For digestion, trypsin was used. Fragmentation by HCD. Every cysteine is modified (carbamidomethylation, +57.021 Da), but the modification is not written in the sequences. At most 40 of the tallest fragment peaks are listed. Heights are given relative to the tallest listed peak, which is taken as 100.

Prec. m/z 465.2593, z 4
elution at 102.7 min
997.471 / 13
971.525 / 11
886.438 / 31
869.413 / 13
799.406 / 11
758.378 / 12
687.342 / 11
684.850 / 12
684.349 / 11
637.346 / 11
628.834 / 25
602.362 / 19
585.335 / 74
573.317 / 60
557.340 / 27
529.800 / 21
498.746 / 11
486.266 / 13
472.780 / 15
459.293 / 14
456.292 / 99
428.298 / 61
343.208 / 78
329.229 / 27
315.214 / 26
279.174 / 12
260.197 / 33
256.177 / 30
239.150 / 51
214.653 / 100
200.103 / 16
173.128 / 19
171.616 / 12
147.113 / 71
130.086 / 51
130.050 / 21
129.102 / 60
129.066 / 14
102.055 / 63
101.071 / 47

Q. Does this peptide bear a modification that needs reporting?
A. Modifications to report: none.

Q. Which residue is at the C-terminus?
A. Lysine, written K.

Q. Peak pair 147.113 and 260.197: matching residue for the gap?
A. The distance between the peaks is 113.084, which fits the residue mass of leucine or isoleucine (L/I), 113.084.

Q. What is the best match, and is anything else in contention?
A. VRSLEQSNSRLEAQIK - 0.99

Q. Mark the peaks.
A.
101.071: imm. Q
102.055: imm. E
129.102: y1-H2O
130.086: y1-NH3
147.113: y1
200.103: int AQ
239.150: b2-NH3
256.177: b2
260.197: y2
315.214: a3
343.208: b3
428.298: a4
456.292: b4
459.293: y4
472.780: y8^2
486.266: int RSLE
529.800: y9^2
557.340: a5
573.317: y10^2
585.335: b5
628.834: y11-NH3^2
637.346: y11^2

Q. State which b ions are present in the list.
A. b2, b3, b4 and b5.